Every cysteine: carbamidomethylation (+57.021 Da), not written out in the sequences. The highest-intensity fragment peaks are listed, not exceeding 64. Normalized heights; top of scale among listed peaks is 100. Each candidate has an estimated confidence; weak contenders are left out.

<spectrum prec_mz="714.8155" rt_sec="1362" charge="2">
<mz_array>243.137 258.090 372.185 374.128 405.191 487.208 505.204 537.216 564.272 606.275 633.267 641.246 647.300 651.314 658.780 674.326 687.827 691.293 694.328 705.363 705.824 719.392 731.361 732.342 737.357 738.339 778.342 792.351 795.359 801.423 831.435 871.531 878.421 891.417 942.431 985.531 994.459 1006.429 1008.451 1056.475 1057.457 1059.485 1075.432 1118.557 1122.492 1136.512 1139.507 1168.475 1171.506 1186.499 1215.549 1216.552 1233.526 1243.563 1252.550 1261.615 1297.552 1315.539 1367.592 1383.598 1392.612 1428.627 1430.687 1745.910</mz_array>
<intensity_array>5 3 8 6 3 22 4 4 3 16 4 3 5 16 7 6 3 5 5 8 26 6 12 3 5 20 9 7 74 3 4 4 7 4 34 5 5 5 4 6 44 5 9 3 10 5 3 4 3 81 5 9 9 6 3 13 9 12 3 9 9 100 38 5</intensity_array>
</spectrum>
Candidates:
* IEEDFGSLDQ(deam)M(ox)K 98%
PTMs: deamidation on Q10 and oxidation on M11 | Intensity explained: 63% | Cleavages seen: 9 of 11 | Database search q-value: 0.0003 | Neutral mass: 1427.616 Da | Stretches of unproven order: Q10-K12
Assignments: 243.137 [b2], 372.185 [b3], 487.208 [b4], 651.314 [y5], 691.293 [b6], 705.824 [precursor-H2O++], 731.361 [y7-CH4SO], 738.339 [y6], 778.342 [y7-NH3], 795.359 [y7], 891.417 [b8], 942.431 [y8], 1006.429 [b9], 1057.457 [y9], 1168.475 [y10-H2O], 1186.499 [y10], 1297.552 [y11-H2O], 1315.539 [y11], 1428.627 [precursor]

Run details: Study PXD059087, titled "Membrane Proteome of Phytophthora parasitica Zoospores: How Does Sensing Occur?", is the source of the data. Sample: Phytophthora nicotianae. Conditions of this sample: material: zoospore flagella membrane fraction; time: zoospore stage; medium: V8 liquid medium, then 2% water agar for 7 days, zoospores released in water; extract: membrane-enriched (Mem-PER), SDS-PAGE gel band in-gel tryptic digest. Digestion protease: trypsin. Tandem mass spectra were obtained on timsTOF Pro.